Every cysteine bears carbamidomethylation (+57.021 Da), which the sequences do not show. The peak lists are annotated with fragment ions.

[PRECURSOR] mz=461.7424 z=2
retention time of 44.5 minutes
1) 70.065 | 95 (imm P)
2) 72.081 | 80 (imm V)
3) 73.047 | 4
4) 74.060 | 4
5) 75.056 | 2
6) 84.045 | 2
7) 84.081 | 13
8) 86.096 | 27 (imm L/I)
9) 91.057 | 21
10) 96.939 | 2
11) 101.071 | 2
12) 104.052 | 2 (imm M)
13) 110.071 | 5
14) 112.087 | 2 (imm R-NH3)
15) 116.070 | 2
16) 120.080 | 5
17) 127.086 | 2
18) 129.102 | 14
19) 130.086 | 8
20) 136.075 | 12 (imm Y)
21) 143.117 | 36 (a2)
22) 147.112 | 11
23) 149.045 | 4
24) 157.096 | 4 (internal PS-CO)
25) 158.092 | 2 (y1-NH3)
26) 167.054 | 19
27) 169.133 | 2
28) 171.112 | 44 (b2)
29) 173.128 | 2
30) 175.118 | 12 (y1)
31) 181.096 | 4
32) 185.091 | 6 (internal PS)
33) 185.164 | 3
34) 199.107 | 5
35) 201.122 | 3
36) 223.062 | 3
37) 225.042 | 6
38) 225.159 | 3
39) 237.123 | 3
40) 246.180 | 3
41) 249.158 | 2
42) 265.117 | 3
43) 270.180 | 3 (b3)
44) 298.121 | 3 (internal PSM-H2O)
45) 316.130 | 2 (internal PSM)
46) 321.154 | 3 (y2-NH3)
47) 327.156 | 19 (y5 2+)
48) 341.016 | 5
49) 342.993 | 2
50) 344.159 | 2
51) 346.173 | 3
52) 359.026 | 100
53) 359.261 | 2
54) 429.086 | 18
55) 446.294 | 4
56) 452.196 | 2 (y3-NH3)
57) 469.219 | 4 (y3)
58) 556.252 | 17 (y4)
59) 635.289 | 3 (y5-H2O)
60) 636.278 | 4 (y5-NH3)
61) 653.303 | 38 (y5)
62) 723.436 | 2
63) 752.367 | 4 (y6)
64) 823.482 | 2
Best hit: GIVPSMYR (very strong)
Mods: none | Calculated mass: 921.4742 Da | Explained intensity: 58% | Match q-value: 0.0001 | Order not shown by the fragments: G1-I2, M6-Y7

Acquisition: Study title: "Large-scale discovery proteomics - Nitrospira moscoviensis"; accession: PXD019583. In terms of species, the sample is from Nitrospira moscoviensis. Recorded for this sample: run type: fraction series; strain: M-1; genome: NZ_CP011801.1; material: cells; medium: NOB mineral salts medium with nitrite; setting: membrane bioreactor, steady state; extract: soluble protein fraction, high pH reversed-phase fractionated; fraction: high pH fraction 4. Digestion enzyme: trypsin. Which instrument? Q Exactive.